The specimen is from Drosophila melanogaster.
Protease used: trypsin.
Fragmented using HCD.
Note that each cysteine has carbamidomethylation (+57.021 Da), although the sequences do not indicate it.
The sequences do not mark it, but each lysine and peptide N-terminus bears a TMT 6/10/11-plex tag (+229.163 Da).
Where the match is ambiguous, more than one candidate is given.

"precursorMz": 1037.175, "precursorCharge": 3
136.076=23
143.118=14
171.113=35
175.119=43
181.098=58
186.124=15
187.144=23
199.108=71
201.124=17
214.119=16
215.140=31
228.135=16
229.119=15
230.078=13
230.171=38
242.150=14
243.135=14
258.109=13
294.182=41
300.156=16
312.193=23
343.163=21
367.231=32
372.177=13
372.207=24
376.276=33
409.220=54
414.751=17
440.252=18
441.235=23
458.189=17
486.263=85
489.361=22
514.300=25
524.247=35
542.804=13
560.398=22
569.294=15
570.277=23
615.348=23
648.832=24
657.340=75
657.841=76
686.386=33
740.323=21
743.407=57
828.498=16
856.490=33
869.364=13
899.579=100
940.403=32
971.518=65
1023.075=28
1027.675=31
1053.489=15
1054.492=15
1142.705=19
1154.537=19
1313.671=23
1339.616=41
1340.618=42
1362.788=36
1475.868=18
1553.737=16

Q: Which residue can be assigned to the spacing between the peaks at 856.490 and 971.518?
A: The spacing of 115.028 matches aspartate (D), whose residue mass is 115.027.

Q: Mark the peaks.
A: 175.119 is y1 | 409.220 is y3 | 524.247 is y4 | 740.323 is y6 | 869.364 is y7 | 940.403 is y8 | 1053.489 is y9 | 1154.537 is y10 | 1339.616 is y12 | 367.231 is b1 | 514.300 is b2 | 615.348 is b3 | 686.386 is b4 | 743.407 is b5 | 372.207 is b5(2+) | 856.490 is b6 | 971.518 is b7 | 486.263 is b7(2+) | 542.804 is b8(2+) | 1313.671 is b10 | 657.340 is b10(2+) | 648.832 is b10-NH3(2+) | 828.498 is a6 | 143.118 is int GI-CO | 171.113 is int GI | 186.124 is int NV-CO | 187.144 is int TL-CO | 201.124 is int ID-CO | 214.119 is int NV | 215.140 is int TL | 228.135 is int LN | 229.119 is int ID | 230.078 is int ND | 242.150 is int AGI | 343.163 is int DLN | 458.189 is int DLND | 136.076 is imm Y | 230.171 is intact tag | 657.841 is b10(2+) isotope | 1054.492 is y9 isotope | 1340.618 is y12 isotope

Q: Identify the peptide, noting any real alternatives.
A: HFTAGIDLNDMINVGQTLAETDDYAR (99%)

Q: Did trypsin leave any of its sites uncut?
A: None were missed.

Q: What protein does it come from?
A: Delta(3,5)-Delta(2,4)-dienoyl-CoA isomerase, mitochondrial (Dmel\CG9577, Q9W5W8), residues 98 to 123.